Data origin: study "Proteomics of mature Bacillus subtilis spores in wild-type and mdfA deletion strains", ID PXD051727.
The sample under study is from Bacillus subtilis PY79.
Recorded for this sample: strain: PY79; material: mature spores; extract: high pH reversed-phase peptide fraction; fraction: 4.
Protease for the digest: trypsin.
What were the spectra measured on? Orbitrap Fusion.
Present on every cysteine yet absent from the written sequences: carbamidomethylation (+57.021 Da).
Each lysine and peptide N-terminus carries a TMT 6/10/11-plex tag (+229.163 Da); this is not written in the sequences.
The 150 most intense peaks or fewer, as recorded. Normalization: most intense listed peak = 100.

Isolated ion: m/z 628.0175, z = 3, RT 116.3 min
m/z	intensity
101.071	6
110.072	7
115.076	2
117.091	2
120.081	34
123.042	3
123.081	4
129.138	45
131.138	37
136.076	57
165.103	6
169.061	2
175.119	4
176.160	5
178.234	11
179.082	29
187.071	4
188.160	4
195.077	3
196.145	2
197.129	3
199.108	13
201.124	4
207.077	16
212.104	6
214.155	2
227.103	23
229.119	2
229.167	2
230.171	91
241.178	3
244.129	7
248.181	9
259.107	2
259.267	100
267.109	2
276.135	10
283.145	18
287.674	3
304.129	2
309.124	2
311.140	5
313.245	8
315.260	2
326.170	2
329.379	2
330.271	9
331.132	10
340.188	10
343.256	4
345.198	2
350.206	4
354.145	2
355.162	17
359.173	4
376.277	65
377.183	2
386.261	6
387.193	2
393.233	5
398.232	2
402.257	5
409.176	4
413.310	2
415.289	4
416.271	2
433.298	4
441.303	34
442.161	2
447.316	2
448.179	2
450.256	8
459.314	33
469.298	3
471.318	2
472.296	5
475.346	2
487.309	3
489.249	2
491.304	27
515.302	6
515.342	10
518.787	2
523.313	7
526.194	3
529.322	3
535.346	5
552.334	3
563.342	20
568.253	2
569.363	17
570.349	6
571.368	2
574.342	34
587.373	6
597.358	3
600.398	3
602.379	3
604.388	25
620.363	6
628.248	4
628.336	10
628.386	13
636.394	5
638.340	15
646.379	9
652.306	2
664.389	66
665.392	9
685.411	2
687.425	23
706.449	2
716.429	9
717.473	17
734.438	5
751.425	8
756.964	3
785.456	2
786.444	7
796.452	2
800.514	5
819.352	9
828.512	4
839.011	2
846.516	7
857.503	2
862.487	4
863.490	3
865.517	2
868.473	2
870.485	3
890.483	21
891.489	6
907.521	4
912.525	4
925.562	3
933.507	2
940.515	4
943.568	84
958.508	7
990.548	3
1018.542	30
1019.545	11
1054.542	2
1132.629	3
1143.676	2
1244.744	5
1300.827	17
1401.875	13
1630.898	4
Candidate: YGLTPEQIIDM[Oxidation]K, probability 99%
Precursor mass error: -0.9 ppm; Intensity explained: 42%; Source protein: DNA polymerase I (polA, O34996); Location: 171-182; Organism: Bacillus subtilis
Peak identities: 376.277 -> y1, 523.313 -> y2, 638.340 -> y3, 751.425 -> y4, 393.233 -> b1, 450.256 -> b2, 563.342 -> b3, 664.389 -> b4, 890.483 -> b6, 1018.542 -> b7, 459.314 -> y2-CH4SO, 574.342 -> y3-CH4SO, 687.425 -> y4-CH4SO, 800.514 -> y5-CH4SO, 646.379 -> b4-H2O, 535.346 -> a3, 636.394 -> a4, 862.487 -> a6, 990.548 -> a7, 355.162 -> int PEQ, 101.071 -> imm(Q), 136.076 -> imm(Y), 230.171 -> cleaved tag, 129.138 -> reporter, 131.138 -> reporter, 665.392 -> b4 isotope, 863.490 -> a6 isotope, 891.489 -> b6 isotope, 1019.545 -> b7 isotope